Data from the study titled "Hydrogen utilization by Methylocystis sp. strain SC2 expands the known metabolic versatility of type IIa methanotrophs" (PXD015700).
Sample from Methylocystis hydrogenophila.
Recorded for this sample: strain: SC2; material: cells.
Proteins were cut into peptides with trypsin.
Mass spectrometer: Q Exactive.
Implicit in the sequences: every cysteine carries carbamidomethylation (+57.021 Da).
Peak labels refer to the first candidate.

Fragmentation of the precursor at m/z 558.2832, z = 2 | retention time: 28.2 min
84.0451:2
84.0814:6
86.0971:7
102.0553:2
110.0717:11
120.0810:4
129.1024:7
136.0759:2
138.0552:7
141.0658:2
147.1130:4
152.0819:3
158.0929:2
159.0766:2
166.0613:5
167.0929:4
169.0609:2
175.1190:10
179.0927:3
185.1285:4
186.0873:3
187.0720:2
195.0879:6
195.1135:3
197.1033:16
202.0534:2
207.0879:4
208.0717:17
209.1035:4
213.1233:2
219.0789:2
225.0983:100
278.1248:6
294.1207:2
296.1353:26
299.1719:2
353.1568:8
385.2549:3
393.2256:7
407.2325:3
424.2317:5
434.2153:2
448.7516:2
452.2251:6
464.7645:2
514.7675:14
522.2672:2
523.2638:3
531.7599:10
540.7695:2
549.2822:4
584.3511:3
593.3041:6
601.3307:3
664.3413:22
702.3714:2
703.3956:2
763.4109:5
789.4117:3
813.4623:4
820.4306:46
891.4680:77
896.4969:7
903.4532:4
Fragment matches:
* 175.12 = y1 +R
* 393.23 = y3 +AF
* 522.27 = y4 +E
* 593.30 = y5 +A
* 664.34 = y6 +A
* 763.41 = y7 +V
* 820.43 = y8 +G
* 891.47 = y9 +A
* 514.77 = y10++ +H
* 225.10 = b2 +SH
* 296.14 = b3 +A
* 353.16 = b4 +G
* 452.23 = b5 +V
* 523.26 = b6 +A
* 158.09 = y1-NH3
* 207.09 = b2-H2O
* 278.12 = b3-H2O
* 434.22 = b5-H2O
* 197.10 = a2
* 424.23 = a5
* 549.28 = precursor-H2O++
* 209.10 = HA internal
* 299.17 = AGVA internal
* 84.05 = Imm-E-H2O
* 102.06 = Imm-E
* 110.07 = Imm-H
* 120.08 = Imm-F
Possible peptides: {"SHAGVAAEAFR": "secure"}
Modified residues: none | Theoretical neutral mass: 1114.5520 Da | Error: -0.1 ppm | Intensity explained: 73%